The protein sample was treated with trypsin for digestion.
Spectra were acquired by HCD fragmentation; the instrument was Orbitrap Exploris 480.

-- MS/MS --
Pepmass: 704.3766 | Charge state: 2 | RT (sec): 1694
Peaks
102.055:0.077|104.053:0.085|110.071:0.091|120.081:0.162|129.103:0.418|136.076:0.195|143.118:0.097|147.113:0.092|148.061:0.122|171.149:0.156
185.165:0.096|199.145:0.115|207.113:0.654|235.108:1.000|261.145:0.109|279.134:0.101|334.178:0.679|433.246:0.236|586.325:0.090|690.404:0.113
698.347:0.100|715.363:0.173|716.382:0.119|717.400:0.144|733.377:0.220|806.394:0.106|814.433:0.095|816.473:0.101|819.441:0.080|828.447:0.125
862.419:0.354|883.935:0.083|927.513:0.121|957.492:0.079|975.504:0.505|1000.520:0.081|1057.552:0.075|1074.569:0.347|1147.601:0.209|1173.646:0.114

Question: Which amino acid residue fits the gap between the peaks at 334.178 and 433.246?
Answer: Delta = 99.068; match: valine (V) (residue mass 99.068).

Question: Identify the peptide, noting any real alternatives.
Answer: SFVVIEKTENLE (99%)

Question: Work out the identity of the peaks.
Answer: imm. E at 102.055, imm. F at 120.081, y1 at 148.061, internal VV-CO at 171.149, internal VV at 199.145, a2 at 207.113, b2 at 235.108, y2 at 261.145, b3 at 334.178, b4 at 433.246, y6-H2O at 715.363, y6 at 733.377, y7 at 862.419, y8-H2O at 957.492, y8 at 975.504, y9-NH3 at 1057.552, y9 at 1074.569, b10 at 1147.601, y10 at 1173.646

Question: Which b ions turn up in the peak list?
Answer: b2, b3, b4 and b10.

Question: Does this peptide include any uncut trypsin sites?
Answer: Yes: after K7 (1 in all).

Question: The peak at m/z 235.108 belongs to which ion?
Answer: The peak at m/z 235.108 is b2: the first 2 residues (SF), charge 1+.

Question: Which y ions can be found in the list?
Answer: y1, y2, y6, y7, y8, y9 and y10.